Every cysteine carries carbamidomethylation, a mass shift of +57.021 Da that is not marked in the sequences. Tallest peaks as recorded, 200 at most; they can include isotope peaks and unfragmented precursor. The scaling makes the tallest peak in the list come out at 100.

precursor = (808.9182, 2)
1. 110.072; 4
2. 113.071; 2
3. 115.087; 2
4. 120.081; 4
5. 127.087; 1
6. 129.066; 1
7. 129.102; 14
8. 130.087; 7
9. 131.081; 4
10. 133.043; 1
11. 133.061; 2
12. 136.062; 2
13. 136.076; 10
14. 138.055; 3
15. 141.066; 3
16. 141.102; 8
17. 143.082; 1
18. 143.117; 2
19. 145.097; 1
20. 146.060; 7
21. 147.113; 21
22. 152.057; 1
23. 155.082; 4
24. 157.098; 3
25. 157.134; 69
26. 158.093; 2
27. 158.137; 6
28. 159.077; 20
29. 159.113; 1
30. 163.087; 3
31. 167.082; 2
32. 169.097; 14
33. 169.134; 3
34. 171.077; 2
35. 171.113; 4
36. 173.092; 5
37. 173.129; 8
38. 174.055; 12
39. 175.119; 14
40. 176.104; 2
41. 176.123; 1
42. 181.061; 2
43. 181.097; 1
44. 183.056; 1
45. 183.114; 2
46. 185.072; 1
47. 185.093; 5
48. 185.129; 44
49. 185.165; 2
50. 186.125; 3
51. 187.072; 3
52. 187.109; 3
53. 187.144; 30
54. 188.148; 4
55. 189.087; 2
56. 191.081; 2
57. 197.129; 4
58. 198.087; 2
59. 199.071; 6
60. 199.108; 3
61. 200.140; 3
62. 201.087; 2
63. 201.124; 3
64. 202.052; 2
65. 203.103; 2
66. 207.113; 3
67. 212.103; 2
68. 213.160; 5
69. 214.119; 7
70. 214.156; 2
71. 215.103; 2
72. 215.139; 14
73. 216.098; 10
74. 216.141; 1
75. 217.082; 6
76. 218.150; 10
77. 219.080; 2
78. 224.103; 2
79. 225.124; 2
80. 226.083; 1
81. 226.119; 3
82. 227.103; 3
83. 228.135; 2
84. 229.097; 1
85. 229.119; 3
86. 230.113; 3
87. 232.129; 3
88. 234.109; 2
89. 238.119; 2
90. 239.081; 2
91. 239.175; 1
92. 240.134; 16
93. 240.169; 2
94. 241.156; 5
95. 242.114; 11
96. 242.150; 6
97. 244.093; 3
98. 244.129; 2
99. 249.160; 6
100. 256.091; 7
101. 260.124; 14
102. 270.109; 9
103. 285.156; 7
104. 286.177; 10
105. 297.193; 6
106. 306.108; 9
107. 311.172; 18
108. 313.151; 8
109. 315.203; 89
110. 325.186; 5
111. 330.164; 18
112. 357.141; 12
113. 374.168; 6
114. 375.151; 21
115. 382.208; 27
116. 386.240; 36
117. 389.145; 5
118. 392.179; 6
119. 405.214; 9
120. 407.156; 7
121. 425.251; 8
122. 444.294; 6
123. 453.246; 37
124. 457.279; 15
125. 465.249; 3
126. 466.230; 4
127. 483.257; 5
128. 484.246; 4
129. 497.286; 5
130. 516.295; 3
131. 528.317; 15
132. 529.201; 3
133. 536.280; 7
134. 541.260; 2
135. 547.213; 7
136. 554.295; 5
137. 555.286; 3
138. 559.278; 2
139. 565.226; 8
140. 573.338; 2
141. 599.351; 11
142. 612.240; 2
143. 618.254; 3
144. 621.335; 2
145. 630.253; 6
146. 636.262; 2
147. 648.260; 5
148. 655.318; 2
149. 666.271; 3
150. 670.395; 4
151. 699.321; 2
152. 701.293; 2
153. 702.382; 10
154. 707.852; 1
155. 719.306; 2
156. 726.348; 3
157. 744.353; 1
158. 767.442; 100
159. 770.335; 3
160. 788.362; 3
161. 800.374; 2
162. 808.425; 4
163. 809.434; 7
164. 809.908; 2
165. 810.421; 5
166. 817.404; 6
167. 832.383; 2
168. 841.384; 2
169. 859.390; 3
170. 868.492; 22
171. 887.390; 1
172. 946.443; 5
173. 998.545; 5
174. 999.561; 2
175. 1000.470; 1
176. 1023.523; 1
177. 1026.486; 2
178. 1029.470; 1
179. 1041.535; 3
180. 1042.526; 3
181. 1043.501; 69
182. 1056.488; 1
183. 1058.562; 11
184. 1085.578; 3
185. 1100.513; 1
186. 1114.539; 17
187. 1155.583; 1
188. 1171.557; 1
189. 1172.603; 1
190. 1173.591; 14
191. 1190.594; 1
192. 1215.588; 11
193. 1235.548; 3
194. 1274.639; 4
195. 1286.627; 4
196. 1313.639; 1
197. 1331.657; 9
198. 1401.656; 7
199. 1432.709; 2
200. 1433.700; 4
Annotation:
| m/z | ion |
|---|---|
| 147.113 | y1 +K |
| 218.150 | y2 +A |
| 315.203 | y3 +P |
| 386.240 | y4 +A |
| 457.279 | y5 +A |
| 528.317 | y6 +A |
| 599.351 | y7 +A |
| 670.395 | y8 +A |
| 767.442 | y9 +P |
| 868.492 | y10 +T |
| 1058.562 | y11 +W[Trp->Kynurenin] |
| 1173.591 | y12 +D |
| 1274.639 | y13 +T |
| 1331.657 | y14 +G |
| 1432.709 | y15 +T |
| 185.129 | b2 +AI |
| 286.177 | b3 +T |
| 559.278 | b6 +GTD |
| 129.102 | y1-H2O |
| 130.087 | y1-NH3 |
| 200.140 | y2-H2O |
| 201.124 | y2-NH3 |
| 297.193 | y3-H2O |
| 1041.535 | y11-NH3 |
| 1155.583 | y12-H2O |
| 1313.639 | y14-H2O |
| 707.852 | y15-H2O 2+ |
| 325.186 | b4-H2O |
| 541.260 | b6-H2O |
| 832.383 | b8-H2O |
| 1000.470 | b10-H2O |
| 157.134 | a2 |
| 115.087 | int AA-CO |
| 131.081 | int TG-CO |
| 141.066 | int TG-H2O |
| 141.102 | int PA-CO |
| 143.082 | int AA |
| 159.077 | int TG |
| 169.097 | int PA |
| 171.113 | int TP-CO |
| 181.097 | int TP-H2O |
| 187.144 | int IT-CO |
| 189.087 | int TD-CO |
| 197.129 | int IT-H2O |
| 199.071 | int TD-H2O |
| 199.108 | int TP |
| 214.119 | int AAA |
| 215.139 | int IT |
| 217.082 | int TD |
| 240.134 | int PAA |
| 242.114 | int TGT-H2O |
| 260.124 | int TGT |
| 285.156 | int AAAA |
| 306.108 | int DW[Trp->Kynurenin] |
| 311.172 | int PAAA |
| 375.151 | int TGTD |
| 382.208 | int PAAAA |
| 389.145 | int TDW[Trp->Kynurenin]-H2O |
| 407.156 | int TDW[Trp->Kynurenin] |
| 453.246 | int PAAAAA |
| 158.137 | a2 13C |
| 188.148 | int IT-CO 13C |
| 216.141 | int IT 13C |
| 1433.700 | y15 13C |
Best match: AITGTDW[Trp->Kynurenin]TPAAAAAPAK
Certainty: 90%
Could also be: none found
Mods: oxidation to kynurenine on W7 | Molecular formula: C71H113N19O24 | Precursor error: +0.8 ppm | Share of listed intensity explained: 59% | Bond coverage: 15 of 16 | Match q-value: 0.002 | Measured neutral mass: 1615.822 Da | Residues the ladder does not order: A1-I2

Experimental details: Organisms in this study: Spodoptera frugiperda and Trichoplusia ni. The digest was prepared with trypsin. Processing: isotope clusters collapsed and converted to charge 1; other peaks left as measured.